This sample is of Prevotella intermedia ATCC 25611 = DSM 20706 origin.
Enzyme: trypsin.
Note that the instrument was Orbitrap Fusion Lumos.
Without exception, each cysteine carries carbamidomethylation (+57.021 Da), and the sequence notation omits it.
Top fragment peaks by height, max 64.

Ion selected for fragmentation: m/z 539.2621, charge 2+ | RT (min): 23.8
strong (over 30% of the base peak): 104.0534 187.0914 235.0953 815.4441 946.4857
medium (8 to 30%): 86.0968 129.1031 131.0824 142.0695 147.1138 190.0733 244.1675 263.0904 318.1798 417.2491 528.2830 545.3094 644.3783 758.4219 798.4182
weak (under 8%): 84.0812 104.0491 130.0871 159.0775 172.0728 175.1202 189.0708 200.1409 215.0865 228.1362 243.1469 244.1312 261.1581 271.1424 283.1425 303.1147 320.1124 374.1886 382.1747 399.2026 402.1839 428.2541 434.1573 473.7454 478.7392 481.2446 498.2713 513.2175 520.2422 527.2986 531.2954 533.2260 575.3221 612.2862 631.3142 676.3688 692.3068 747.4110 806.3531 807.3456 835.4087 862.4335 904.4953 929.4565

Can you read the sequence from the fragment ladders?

The precursor has m/z 539.2621 and charge 2+, which gives a neutral mass of 1076.510 Da.

From the C-terminus, the y series, with water plus one proton (19.018) as its origin:
y1 147.1138: +128.0960 = K
y2 261.1581: +114.0443 = N
y3 318.1798: +57.0217 = G
y4 417.2491: +99.0693 = V
y5 545.3094: +128.0603 = Q
y6 644.3783: +99.0689 = V
y7 758.4219: +114.0436 = N
y8 815.4441: +57.0222 = G
y9 946.4857: +131.0416 = M
Delta (MH+ - last y): 131.03 = M

b-ion ladder, read starting at the N-terminus, from a single proton (1.007):
b2 263.0904: +262.0831 = a gap that fits D + F, or M + M (order open)
b3 320.1124: +57.0220 = G
b4 434.1573: +114.0449 = N
b5 533.2260: +99.0687 = V

The peptide in the match is MMGNVQVGNK, at 1076.511 Da by calculation.

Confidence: 0.99
Explained peaks: y1 (147.11), y2 (261.16), y3 (318.18), y4 (417.25), y5 (545.31), y6 (644.38), y7 (758.42), y8 (815.44), y9 (946.49), y9++ (473.75), b2 (263.09), b3 (320.11), b4 (434.16), b5 (533.23), y1-H2O (129.10), y1-NH3 (130.09), y2-H2O (243.15), y2-NH3 (244.13), y5-NH3 (528.28), y8-NH3 (798.42), y9-NH3 (929.46), a2 (235.10), int GN (172.07), int MG (189.07), int VQ-CO (200.14), int VQ (228.14), int GNV (271.14), int MGN (303.11), int GNVQ (399.20), int MGNV (402.18), immonium K-NH3 (84.08), immonium M (104.05)